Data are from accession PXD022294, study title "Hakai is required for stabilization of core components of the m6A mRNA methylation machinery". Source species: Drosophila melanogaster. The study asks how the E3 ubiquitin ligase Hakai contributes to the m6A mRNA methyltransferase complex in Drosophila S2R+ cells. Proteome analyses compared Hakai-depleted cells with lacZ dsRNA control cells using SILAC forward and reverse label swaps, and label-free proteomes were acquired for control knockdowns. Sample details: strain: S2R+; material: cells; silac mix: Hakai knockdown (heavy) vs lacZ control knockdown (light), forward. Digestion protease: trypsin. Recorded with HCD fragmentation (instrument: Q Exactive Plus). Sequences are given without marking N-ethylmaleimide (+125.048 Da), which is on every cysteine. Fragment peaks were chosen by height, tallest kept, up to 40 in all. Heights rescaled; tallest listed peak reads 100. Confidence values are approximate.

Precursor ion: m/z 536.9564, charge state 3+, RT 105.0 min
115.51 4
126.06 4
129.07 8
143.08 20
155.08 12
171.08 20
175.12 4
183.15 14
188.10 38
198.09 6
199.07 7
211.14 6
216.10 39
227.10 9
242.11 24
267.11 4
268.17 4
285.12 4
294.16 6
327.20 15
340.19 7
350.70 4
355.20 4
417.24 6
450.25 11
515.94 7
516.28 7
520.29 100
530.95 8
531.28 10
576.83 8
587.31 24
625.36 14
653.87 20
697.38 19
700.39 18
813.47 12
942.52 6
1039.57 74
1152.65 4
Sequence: NTSGPLPEIIHQFR
Estimated probability: 0.99
Other candidates: -
Mods: none | Monoisotopic mass: 1607.8420 Da | Error: +3.3 ppm | Bonds covered: 11 of 13 | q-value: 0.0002 | Protein's organism: Drosophila melanogaster | Measured neutral mass: 1607.847 Da
Fragment matches:
- y1, 175.12
- y3, 450.25
- y4, 587.31
- y4++, 294.16
- y5, 700.39
- y5++, 350.70
- y6, 813.47
- y7, 942.52
- y8, 1039.57
- y8++, 520.29
- y9, 1152.65
- y9++, 576.83
- y10++, 625.36
- y11++, 653.87
- y12++, 697.38
- b2, 216.10
- b2-H2O, 198.09
- b2-NH3, 199.07
- b3-H2O, 285.12
- a2, 188.10
- parent-H2O+++, 530.95
- parent-NH3+++, 531.28
- int GP, 155.08
- int PL-CO, 183.15
- int PL, 211.14
- int PE, 227.10
- int SGP, 242.11
- int GPL, 268.17
- int LPE, 340.19
- int SGPL, 355.20